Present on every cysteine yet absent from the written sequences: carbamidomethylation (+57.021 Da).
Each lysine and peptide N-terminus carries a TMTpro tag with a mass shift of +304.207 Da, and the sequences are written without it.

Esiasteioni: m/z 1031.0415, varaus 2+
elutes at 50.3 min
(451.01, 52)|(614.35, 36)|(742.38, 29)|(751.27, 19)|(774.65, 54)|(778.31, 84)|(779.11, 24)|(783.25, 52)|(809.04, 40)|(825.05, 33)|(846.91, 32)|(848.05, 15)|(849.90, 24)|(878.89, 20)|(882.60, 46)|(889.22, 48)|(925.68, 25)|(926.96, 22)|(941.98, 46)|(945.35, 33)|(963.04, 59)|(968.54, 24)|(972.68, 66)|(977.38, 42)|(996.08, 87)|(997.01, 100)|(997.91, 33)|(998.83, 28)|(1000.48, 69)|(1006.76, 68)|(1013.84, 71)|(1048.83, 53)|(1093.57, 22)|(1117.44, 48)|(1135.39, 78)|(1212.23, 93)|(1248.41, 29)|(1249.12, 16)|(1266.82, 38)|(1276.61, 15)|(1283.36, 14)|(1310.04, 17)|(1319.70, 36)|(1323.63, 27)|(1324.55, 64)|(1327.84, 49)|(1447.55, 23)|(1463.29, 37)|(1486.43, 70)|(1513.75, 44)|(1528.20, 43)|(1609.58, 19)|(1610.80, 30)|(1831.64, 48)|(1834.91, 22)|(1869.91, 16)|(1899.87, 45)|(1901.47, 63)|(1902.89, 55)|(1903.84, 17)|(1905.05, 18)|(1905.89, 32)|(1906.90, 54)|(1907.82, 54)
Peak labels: y2 = 614.35; y3 = 742.38; y5 = 926.96; b6 = 977.38; y6 = 1013.84; b10 = 1319.70; y9 = 1327.84; y11 = 1513.75; b12 = 1610.80
Sequence: NEGENEASLAQYK
Assignment confidence: 0.99
Not ruled out: n/a
Modifications: only the fixed ones
Formula: C76[13C]14H143N19[15N]4O31
Monoisotopic mass: 2060.0671 Da
Precursor mass error: +0.6 ppm
Cleavages seen: 8 of 12
Taxon: Mus musculus
Order taken from the database: N1-E2, G3-E4, N5-E6, L9-A10

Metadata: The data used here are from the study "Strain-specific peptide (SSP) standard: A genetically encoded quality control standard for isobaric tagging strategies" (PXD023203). Sampled organism(s): Mus musculus. The proteins had been digested by trypsin. MS instrument: Orbitrap Eclipse | fragmentation: CID. The fragment scans are low resolution (about ±0.5 m/z).